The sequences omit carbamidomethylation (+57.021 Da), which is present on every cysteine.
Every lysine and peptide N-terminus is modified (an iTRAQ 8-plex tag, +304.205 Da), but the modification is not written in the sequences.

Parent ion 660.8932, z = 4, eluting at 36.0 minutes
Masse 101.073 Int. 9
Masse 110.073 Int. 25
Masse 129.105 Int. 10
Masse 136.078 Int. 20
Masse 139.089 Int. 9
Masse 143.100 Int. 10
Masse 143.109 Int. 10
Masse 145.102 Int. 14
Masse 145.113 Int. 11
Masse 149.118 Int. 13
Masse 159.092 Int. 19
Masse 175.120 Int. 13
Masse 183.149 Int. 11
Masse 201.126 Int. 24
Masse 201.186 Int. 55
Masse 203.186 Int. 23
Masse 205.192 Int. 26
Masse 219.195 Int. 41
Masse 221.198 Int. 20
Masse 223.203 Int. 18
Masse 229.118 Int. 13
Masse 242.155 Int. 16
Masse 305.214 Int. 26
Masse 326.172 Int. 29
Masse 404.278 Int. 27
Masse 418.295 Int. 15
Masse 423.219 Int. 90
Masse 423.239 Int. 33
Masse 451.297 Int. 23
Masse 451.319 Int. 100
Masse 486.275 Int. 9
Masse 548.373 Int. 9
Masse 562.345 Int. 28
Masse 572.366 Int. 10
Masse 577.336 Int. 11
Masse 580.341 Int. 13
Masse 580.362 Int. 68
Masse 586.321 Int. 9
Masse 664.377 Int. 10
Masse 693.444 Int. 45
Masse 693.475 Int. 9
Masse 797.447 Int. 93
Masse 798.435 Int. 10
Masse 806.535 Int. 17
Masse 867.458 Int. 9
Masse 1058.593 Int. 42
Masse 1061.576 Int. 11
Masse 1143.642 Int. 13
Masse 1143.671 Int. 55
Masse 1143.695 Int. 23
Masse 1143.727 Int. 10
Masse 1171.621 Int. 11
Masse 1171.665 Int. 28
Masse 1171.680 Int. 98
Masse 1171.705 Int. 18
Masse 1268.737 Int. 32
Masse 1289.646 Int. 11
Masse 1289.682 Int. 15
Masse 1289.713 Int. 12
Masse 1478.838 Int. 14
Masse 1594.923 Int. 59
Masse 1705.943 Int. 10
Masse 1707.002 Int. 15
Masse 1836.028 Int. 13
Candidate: VEGRPGASLPPLDLQLLEK
Match probability: 99%
Lower-ranked matches: none found
PTMs: only the fixed ones; Formula: C105[13C]14H202N30[15N]2O34; Calculated mass: 2639.5472 Da; Precursor error: -1.3 ppm; Share of listed intensity explained: 41%; Cleavages seen: 12 of 18; Protein match: pyruvate carboxylase (PC, A0ABI8ASF2); Residues: 1039-1057; Protein's organism: Felis catus; Measured neutral mass: 2639.544 Da; Residues the ladder does not order: E2-A7, P11-L12
Peak annotations: y1+ +K at 451.319 | y2+ +E at 580.362 | y3+ +L at 693.444 | y4+ +L at 806.535 | b1+ +V at 404.278 | b7++ at 486.275 | b8+ +S at 1058.593 | b9+ +L at 1171.680 | b10+ +P at 1268.737 | b12+ +PL at 1478.838 | b13++ +D at 797.447 | b14+ +L at 1707.002 | b9-H2O++ at 577.336 | a3+ at 562.345 | internal PLD at 326.172 | Imm-Q at 101.073 | intact tag at 305.214

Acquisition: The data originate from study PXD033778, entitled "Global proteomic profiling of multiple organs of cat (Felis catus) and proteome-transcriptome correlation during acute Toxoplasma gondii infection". This sample is of Felis catus origin. Recorded for this sample: time: 7 days post-infection. The peptides come from proteins digested with trypsin. Mass spectrometer: TripleTOF 5600.